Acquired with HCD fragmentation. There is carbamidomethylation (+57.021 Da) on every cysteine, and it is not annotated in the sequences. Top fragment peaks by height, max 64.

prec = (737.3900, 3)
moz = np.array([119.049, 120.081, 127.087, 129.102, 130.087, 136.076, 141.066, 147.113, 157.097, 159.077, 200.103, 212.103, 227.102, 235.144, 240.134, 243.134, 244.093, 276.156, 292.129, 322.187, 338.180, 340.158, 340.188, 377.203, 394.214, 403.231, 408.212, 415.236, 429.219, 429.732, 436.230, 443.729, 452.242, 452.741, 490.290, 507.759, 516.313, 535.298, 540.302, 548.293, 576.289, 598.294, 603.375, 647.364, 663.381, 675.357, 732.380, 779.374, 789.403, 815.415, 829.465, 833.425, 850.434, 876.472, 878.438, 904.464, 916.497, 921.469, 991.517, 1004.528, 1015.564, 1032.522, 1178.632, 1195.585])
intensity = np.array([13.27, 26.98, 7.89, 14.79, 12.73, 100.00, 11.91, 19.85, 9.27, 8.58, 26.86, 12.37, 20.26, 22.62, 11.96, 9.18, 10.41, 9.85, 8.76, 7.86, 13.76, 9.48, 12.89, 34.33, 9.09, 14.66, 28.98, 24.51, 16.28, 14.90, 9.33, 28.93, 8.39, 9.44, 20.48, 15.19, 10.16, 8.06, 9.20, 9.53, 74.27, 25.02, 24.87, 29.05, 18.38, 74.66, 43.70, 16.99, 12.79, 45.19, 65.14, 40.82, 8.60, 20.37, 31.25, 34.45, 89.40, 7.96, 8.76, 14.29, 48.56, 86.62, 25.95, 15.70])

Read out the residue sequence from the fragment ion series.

The precursor's neutral mass is 2209.148 Da, given m/z 737.3900 and charge 3+.

From the C-terminus, the y series, with water plus one proton (19.018) as its origin:
y1 147.113: +128.095 = K
y2 276.156: +129.043 = E
y3 377.203: +101.047 = T
y4 490.290: +113.087 = L/I
y5 603.375: +113.085 = L/I
y7 829.465: +226.090 = a gap that fits E + P (order open)
y8 916.497: +87.032 = S
y9 1015.564: +99.067 = V
y10 1178.632: +163.068 = Y
Delta mass, final y ion to intact peptide (MH+): 1031.52 = a gap (residues unknown)

The b ions, taken from the N-terminus, build up from a proton (1.007):
b? 429.219: +428.212 = a gap (residues unknown)
b? 576.289: +147.070 = F
b? 675.357: +99.068 = V
b? 732.380: +57.023 = G
b? 833.425: +101.045 = T
b? 904.464: +71.039 = A
b? 1032.522: +128.058 = Q
b? 1195.585: +163.063 = Y

Combined: [428.212 Da]FVGTAQYVS[226.090 Da]LLTEK. These steps give only the mass of each gap. Any L could be I.

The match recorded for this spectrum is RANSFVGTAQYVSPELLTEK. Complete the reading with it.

428.212 = RANS (calculated 428.213)
226.090 = PE (calculated 226.095)
Calculated mass 2209.138 Da; observed 2209.148 Da.

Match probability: 0.99
Ions assigned: 147.11 -> y1, 276.16 -> y2, 377.20 -> y3, 490.29 -> y4, 603.38 -> y5, 829.47 -> y7, 415.24 -> y7^2, 916.50 -> y8, 1015.56 -> y9, 1178.63 -> y10, 429.22 -> b4, 576.29 -> b5, 675.36 -> b6, 338.18 -> b6^2, 732.38 -> b7, 833.43 -> b8, 904.46 -> b9, 1032.52 -> b10, 1195.59 -> b11, 598.29 -> b11^2, 129.10 -> y1-H2O, 130.09 -> y1-NH3, 815.42 -> b8-H2O, 408.21 -> b8-H2O^2, 443.73 -> b9-H2O^2, 507.76 -> b10-H2O^2, 548.29 -> a5, 647.36 -> a6, 876.47 -> a9, 1004.53 -> a10, 141.07 -> int(GT-H2O), 157.10 -> int(VG), 159.08 -> int(GT), 200.10 -> int(AQ), 227.10 -> int(PE), 243.13 -> int(EL), 292.13 -> int(QY), 340.19 -> int(PEL), 120.08 -> imm(F), 136.08 -> imm(Y)